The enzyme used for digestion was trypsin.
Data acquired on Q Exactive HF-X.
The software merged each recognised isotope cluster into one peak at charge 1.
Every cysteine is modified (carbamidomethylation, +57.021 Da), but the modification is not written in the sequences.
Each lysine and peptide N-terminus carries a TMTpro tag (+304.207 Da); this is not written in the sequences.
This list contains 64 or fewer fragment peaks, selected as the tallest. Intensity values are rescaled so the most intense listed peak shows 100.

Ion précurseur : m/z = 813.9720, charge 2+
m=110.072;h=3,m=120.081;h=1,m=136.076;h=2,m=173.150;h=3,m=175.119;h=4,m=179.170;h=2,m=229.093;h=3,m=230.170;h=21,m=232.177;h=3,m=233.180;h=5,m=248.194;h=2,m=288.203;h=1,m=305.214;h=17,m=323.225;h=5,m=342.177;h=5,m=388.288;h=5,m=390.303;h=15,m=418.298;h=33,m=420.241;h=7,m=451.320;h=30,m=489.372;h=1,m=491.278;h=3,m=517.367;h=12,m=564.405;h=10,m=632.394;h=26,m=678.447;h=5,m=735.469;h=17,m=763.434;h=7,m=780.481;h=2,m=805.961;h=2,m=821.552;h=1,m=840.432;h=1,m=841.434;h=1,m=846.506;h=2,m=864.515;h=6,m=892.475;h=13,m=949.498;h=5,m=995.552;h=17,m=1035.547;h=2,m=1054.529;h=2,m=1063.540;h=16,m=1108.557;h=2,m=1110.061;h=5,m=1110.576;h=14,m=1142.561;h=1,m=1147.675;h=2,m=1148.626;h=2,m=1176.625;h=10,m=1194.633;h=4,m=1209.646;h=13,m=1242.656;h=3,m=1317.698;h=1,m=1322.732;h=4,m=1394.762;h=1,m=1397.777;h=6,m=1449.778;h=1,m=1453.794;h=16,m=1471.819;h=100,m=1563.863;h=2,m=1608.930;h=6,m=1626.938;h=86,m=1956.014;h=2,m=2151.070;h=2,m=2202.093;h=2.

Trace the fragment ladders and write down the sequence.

With a charge of 2+, the precursor at m/z 813.9720 amounts to 1625.929 Da as a neutral molecule.

Reading from the C-terminal end, the y series starts at water plus a proton (19.018):
y1 451.320: +432.302 = K(+304.21)
y2 564.405: +113.085 = L/I
y3 678.447: +114.042 = N
y4 735.469: +57.022 = G
y5 864.515: +129.046 = E
y6 995.552: +131.037 = M
y7 1110.576: +115.024 = D
y8 1209.646: +99.070 = V
Last y ion to whole peptide (MH+): 417.29 = L/I with the terminal +304.21

b ladder (N-terminus first), start = proton (1.007):
b1 418.298: +417.291 = L/I with the terminal +304.21
b2 517.367: +99.069 = V
b3 632.394: +115.027 = D
b4 763.434: +131.040 = M
b5 892.475: +129.041 = E
b6 949.498: +57.023 = G
b7 1063.540: +114.042 = N
b8 1176.625: +113.085 = L/I
The gap from the last b ion to the whole peptide (MH+, less water) is 432.30, which corresponds to K(+304.21)

The matching peptide is IVDMEGNLK; 1625.931 Da is its calculated mass. The ladders do not distinguish L from I.

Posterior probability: 99%
Explained peaks:
m/z 1626.94: precursor
m/z 418.30: b(1)
m/z 451.32: y(1)
m/z 632.39: b(3)
m/z 305.21: whole tag
m/z 995.55: y(6)
m/z 735.47: y(4)
m/z 1063.54: b(7)
m/z 390.30: a(1)
m/z 1110.58: y(7)
m/z 1209.65: y(8)
m/z 892.48: b(5)
m/z 517.37: b(2)
m/z 564.41: y(2)
m/z 1176.63: b(8)
m/z 763.43: b(4)
m/z 864.52: y(5)
m/z 678.45: y(3)
m/z 949.50: b(6)
m/z 1148.63: a(8)
m/z 1035.55: a(7)
m/z 846.51: y(5)-H2O
m/z 489.37: a(2)